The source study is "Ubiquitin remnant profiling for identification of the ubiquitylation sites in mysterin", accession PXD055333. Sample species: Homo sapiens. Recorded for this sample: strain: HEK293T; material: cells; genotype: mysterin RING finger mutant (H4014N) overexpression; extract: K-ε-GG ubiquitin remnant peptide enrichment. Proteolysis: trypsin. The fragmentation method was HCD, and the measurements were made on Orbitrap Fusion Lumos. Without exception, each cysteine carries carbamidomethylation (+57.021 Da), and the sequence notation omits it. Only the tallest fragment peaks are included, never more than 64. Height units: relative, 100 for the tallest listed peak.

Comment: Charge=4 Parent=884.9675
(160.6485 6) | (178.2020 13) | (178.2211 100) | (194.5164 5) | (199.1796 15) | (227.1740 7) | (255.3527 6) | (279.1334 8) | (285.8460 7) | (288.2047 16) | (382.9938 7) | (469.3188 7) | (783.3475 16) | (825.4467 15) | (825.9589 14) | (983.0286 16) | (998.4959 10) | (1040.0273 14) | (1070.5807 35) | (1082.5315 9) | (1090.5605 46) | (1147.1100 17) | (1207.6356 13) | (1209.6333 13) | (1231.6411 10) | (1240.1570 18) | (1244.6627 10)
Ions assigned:
288.2047 y2 +LR
1070.5807 y9
1207.6356 y10 +H
825.4467 y14++
1040.0273 y18++
1090.5605 y19++ +T
1147.1100 y20++ +I
227.1740 b2 +LI
469.3188 b3 +K[GG]
1244.6627 b10
199.1796 a2
Best match: LIK[GG]IMSMQGQITDSNISEILHPEVQTLDLR
ID confidence: 0.90
Modified residues: a diglycine remnant of ubiquitin on K3; Calculated mass: 3535.8378 Da; Precursor mass error: +0.9 ppm; Bond coverage: 9 of 29; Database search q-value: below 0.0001; Species: Homo sapiens; Order not fixed by the main ion series: I4-Q10, D13-I16, S17-L20, P22-D28, L29-R30